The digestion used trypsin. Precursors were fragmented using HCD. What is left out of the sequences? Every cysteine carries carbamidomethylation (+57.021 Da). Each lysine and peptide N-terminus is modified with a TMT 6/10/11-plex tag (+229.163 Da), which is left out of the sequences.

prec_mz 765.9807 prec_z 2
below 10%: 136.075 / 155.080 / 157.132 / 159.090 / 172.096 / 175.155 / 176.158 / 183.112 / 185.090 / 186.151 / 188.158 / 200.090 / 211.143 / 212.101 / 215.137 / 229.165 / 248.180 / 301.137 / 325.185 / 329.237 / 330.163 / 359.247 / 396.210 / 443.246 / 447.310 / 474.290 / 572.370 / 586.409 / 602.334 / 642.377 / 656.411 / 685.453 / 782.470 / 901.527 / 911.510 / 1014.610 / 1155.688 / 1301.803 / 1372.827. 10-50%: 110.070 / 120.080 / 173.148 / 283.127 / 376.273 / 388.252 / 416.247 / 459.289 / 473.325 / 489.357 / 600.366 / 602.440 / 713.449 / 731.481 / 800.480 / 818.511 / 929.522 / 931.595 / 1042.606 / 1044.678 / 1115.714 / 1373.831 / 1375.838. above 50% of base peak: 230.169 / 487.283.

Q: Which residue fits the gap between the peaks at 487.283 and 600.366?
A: Observed difference: 113.083. Matching residue: leucine or isoleucine (L/I). Residue mass: 113.084.

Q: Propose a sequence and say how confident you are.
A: {"WAIISELLK": "99%"}

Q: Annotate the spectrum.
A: [(159.090, "imm. W"), (230.169, "tag ion"), (330.163, "internal ISE"), (359.247, "y1-NH3"), (376.273, "y1"), (388.252, "a1"), (416.247, "b1"), (443.246, "internal IISE"), (459.289, "a2"), (487.283, "b2"), (489.357, "y2"), (572.370, "a3"), (600.366, "b3"), (602.440, "y3"), (685.453, "a4"), (713.449, "b4"), (731.481, "y4"), (782.470, "b5-H2O"), (800.480, "b5"), (818.511, "y5"), (901.527, "a6"), (911.510, "b6-H2O"), (929.522, "b6"), (931.595, "y6"), (1014.610, "a7"), (1042.606, "b7"), (1044.678, "y7"), (1115.714, "y8"), (1155.688, "b8")]

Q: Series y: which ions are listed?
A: y1, y2, y3, y4, y5, y6, y7 and y8.